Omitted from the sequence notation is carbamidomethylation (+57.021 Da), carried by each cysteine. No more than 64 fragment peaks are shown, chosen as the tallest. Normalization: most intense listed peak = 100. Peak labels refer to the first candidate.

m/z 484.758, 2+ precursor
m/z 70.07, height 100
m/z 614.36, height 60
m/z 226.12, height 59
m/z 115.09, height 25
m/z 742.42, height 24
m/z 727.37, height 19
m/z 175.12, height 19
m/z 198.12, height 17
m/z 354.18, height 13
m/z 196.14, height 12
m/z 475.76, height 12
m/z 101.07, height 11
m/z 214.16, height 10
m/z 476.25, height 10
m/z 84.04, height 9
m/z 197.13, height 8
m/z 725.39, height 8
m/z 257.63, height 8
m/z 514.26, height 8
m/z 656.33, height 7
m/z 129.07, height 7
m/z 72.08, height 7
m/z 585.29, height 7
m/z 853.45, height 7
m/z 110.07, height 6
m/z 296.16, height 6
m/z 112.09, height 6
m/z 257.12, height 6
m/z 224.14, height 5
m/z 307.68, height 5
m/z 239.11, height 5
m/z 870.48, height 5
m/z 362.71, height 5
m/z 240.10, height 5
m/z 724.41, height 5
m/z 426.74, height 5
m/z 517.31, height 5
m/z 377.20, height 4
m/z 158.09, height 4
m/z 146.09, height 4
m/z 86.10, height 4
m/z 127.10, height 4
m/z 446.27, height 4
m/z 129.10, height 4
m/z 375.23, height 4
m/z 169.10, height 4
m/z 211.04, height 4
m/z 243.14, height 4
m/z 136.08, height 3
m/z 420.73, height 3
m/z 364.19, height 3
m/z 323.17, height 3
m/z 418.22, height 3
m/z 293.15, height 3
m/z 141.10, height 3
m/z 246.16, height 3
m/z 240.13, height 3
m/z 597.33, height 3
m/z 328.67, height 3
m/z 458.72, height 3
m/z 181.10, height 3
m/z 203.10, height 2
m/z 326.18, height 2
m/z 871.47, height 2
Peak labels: Q-NH3 immonium at 84.04, L/I immonium at 86.10, a(1) at 101.07, H immonium at 110.07, R-NH3 immonium at 112.09, y(1)-NH3 at 158.09, y(1) at 175.12, a(2) at 214.16, b(2)-H2O at 224.14, y(2) at 246.16, y(4)++ at 257.63, y(5)++ at 293.15, b(3)-NH3 at 296.16, y(6)++ at 328.67, y(7)++ at 364.19, y(3) at 377.20, y(8)++ at 420.73, parent-H2O++ at 475.76, parent-NH3++ at 476.25, y(4) at 514.26, y(5) at 585.29, y(6) at 656.33, y(7) at 727.37
Leading candidate: QLAAAHMAR - high
Molecular formula: C40H69N15O11S | Explained intensity: 27% | Backbone bonds with an ion: 8 of 8 | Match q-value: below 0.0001 | Protein match: Tetratricopeptide repeat protein (MXAN_5319, Q1D1K3) | Location: 557-565 | Neutral mass: 967.501 Da

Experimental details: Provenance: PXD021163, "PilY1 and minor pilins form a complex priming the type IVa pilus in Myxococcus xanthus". Taxon: Myxococcus xanthus DK 1622. Sample conditions: strain: DK1622 derivative. The proteins had been digested by trypsin. Which instrument? Q Exactive.